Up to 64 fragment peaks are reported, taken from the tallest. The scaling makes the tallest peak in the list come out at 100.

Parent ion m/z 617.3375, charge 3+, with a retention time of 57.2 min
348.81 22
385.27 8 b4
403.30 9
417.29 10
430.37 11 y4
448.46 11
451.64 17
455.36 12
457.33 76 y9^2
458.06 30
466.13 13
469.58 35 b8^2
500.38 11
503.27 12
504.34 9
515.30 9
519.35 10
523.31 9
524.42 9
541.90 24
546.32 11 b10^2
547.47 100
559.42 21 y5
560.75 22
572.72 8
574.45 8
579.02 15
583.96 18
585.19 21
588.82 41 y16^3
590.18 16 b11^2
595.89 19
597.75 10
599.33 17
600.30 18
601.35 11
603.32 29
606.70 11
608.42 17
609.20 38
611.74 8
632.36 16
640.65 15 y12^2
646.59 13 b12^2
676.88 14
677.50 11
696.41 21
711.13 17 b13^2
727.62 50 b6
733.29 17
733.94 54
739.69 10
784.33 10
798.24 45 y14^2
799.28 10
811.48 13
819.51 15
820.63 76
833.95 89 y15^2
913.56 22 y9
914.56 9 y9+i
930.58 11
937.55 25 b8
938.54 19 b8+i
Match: SPAEWRPIPGSLEAIAR
How sure: 99%
Other possibilities: none close
Share of listed intensity explained: 38%
Cleavages seen: 11 of 16
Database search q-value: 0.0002

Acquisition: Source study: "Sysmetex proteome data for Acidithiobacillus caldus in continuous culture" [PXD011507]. Material from Acidithiobacillus caldus was analysed. Sample details: strain: DSM 8584; genome: GCF_000175575.2; setting: axenic continuous culture, 38 °C; medium: Mackintosh basal salt medium with 5 mM potassium tetrathionate, pH 2.0. Digestion was done with trypsin. Mass spectrometer LTQ Orbitrap Elite, fragmentation CID. Fragment tolerance: 0.5 m/z.